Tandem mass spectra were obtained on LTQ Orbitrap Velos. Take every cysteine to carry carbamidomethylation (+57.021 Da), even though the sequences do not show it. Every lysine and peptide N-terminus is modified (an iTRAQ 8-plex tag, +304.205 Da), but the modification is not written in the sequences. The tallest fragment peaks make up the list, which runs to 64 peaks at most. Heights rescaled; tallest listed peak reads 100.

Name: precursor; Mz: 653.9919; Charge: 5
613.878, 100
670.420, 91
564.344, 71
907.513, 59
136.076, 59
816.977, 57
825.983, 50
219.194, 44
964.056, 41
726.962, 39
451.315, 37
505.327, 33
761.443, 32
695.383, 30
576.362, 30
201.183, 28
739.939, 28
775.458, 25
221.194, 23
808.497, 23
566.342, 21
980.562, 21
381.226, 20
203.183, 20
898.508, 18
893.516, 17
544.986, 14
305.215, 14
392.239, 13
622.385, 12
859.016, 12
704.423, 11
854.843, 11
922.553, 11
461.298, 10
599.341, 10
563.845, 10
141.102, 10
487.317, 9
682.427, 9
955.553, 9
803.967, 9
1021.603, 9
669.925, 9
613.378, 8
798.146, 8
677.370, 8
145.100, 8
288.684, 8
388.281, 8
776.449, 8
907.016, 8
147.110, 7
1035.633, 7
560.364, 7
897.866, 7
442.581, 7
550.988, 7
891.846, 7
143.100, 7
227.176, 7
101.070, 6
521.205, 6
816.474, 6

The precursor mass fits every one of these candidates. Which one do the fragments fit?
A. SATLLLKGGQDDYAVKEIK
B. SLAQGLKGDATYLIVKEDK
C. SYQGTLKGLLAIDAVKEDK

B fits best. A count of matched b and y ions gives 4 for A, 23 for B and 6 for C.

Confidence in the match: confident
Fragment annotation: immonium Q at 101.07, immonium Y at 136.08, LI internal at 227.18, intact tag at 305.22, b1 at 392.24, y1 at 451.32, b2-H2O at 487.32, b2 at 505.33, y4^2 at 564.34, y2 at 566.34, b3 at 576.36, y5^2 at 613.88, y6^2 at 670.42, y3-H2O at 677.37, b8^2 at 682.43, y3 at 695.38, b4 at 704.42, y7^2 at 726.96, b9^2 at 739.94, b5 at 761.44, b10^2 at 775.46, VKED internal at 776.45, y13^3 at 798.15, y8^2 at 808.50, b11-H2O^2 at 816.98, b11^2 at 825.98, y15^3 at 854.84, y9^2 at 859.02, b12-H2O^2 at 898.51, b12^2 at 907.51, b13^2 at 964.06, y12^2 at 980.56